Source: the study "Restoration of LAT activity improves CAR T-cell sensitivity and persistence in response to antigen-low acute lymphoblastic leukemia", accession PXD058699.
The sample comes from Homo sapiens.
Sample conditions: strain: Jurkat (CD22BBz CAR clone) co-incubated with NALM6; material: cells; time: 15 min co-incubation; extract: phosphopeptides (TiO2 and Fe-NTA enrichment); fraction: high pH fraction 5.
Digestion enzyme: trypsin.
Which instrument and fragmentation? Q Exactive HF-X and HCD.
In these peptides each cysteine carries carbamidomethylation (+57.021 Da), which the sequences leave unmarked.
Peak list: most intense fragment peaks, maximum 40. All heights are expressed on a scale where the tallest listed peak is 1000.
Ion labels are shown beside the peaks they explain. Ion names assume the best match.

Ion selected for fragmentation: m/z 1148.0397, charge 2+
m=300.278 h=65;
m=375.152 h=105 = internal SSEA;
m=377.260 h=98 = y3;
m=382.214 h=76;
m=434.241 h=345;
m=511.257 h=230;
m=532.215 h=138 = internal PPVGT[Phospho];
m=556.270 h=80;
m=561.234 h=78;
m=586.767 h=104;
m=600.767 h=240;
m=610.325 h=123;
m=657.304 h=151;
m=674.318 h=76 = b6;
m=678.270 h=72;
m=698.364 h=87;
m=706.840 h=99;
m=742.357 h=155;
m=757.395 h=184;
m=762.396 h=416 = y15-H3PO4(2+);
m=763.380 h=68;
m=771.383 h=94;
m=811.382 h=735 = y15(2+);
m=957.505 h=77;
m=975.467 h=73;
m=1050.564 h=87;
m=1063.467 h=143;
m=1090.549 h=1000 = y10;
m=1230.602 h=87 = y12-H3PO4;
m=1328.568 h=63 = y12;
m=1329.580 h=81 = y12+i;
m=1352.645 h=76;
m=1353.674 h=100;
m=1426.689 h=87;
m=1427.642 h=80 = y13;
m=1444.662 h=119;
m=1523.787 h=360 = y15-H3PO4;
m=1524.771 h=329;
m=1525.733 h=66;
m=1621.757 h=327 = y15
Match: ISSEAWPPVGT[Phospho]PPSSESEPVR[Label:13C(6)] (probable)
PTMs: phosphorylation on T11 and a heavy SILAC label on R21
Elemental formula: C91[13C]6H150N25O37P
Calculated mass: 2294.0563 Da
Error: +3.7 ppm
Share of listed intensity explained: 51%
Protein match: Hematopoietic lineage cell-specific protein (HCLS1, P14317)
Organism: Homo sapiens
Residues whose order the peaks leave open: I1-W6, G10-T11, P12-E18, P19-R21